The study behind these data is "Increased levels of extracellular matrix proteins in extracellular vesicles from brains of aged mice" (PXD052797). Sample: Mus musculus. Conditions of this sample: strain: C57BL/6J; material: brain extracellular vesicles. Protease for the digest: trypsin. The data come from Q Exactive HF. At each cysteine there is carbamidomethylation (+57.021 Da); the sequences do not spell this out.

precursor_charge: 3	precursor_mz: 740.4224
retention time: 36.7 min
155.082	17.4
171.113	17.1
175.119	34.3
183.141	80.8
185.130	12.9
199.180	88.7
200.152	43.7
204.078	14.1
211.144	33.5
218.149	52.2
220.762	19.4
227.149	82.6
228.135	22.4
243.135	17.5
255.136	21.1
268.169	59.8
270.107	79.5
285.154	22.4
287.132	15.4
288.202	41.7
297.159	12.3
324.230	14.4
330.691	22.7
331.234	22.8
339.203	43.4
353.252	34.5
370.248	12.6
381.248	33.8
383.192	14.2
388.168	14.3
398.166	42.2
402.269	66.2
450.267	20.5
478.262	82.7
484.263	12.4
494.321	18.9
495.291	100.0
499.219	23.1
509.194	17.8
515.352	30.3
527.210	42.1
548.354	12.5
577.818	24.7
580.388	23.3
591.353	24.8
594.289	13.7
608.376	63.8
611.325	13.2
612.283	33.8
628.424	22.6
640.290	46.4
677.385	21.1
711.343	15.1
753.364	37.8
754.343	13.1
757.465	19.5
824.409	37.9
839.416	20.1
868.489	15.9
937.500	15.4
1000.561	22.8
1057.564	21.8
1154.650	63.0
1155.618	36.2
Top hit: LLPIGLNICAPGDQELIALAK
Match probability: 0.90
Monoisotopic mass: 2218.2395 Da; Error: +2.6 ppm; Explained intensity: 19%; From protein: Ryanodine receptor 2 (Ryr2, E9Q401); Measured neutral mass: 2218.245 Da
Matched peaks:
- a2, 199.180
- y4, 402.269
- y11, 1154.650
- y2, 218.149
- y5, 515.352
- y11^2, 577.818
- y3, 331.234
- y9, 1000.561
- b3, 324.230